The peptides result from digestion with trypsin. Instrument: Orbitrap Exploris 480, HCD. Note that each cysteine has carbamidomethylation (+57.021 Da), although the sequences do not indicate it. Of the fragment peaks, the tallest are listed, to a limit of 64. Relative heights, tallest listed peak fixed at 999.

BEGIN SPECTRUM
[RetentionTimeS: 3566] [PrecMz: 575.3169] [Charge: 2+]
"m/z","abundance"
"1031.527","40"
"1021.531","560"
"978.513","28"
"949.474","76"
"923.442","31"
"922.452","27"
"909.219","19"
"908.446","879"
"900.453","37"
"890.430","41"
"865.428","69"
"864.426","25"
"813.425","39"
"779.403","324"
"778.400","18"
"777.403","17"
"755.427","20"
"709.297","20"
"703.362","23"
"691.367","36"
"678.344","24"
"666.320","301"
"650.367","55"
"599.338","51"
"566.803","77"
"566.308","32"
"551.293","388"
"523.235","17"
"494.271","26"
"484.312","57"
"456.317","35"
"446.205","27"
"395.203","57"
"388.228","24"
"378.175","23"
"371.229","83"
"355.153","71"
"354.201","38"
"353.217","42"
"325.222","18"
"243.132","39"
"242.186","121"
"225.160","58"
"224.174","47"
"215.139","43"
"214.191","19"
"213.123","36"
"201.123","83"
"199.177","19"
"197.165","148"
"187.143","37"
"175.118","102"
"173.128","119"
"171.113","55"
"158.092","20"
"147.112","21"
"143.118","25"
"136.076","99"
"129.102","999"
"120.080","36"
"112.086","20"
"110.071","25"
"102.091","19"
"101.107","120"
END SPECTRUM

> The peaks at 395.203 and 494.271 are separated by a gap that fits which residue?
Observed 99.068, residue mass 99.068, matched to valine (V).

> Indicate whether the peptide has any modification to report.
Reportable modification: yes; deamidation on N5.

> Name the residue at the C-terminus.
Arginine, R.

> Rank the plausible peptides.
KLEIN[Deamidated]GVGYR
P(correct): 0.99

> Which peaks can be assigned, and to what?
101.11: a1 | 112.09: imm R-NH3 | 136.08: imm Y | 158.09: y1-NH3 | 175.12: y1 | 214.19: a2 | 215.14: int LE-CO | 224.17: b2-H2O | 225.16: b2-NH3 | 242.19: b2 | 243.13: int LE | 353.22: b3-H2O | 354.20: b3-NH3 | 371.23: b3 | 378.18: y3-NH3 | 395.20: y3 | 456.32: a4 | 484.31: b4 | 494.27: y4 | 551.29: y5 | 566.31: precursor-H2O++ | 566.80: precursor-NH3++ | 599.34: b5 | 666.32: y6 | 755.43: b7 | 779.40: y7 | 890.43: y8-H2O | 908.45: y8 | 1021.53: y9